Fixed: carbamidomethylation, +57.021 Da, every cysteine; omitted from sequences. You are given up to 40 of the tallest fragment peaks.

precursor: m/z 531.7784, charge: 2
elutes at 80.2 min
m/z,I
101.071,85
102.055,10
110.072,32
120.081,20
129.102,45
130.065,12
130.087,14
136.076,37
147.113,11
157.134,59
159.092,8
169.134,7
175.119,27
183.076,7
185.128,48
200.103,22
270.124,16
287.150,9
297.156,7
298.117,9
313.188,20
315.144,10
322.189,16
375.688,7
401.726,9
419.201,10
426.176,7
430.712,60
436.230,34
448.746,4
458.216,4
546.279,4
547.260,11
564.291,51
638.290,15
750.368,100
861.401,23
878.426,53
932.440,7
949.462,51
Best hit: IAQWQNFR [99%]
Molecular formula: C49H71N15O12; Precursor mass error: +1.5 ppm; Intensity explained: 69%; Bond coverage: 7 of 7; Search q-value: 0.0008; Source protein: Alpha-2-macroglobulin-P (A2m, Q6GQT1); Species: Mus musculus; Measured neutral mass: 1061.542 Da
Explained peaks:
y5 750.368
imm(Q) 101.071
a2 157.134
y6 878.426
y4 564.291
y7 949.462
b2 185.128
y3 436.230
y1 175.119
y6-17 861.401
AQ internal 200.103
imm(F) 120.081
b3 313.188
y2 322.189
y4-17 547.260
QW internal 315.144
y3-17 419.201
QW-28 internal 287.150
imm(W) 159.092
y7-17 932.440
y5^2 375.688
y4-18 546.279

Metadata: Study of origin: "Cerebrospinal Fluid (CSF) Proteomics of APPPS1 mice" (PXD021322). The sample was prepared from Mus musculus. Conditions of this sample: material: cerebrospinal fluid; time: adult. Digestion was done with trypsin. Data were collected with HCD fragmentation on Q Exactive.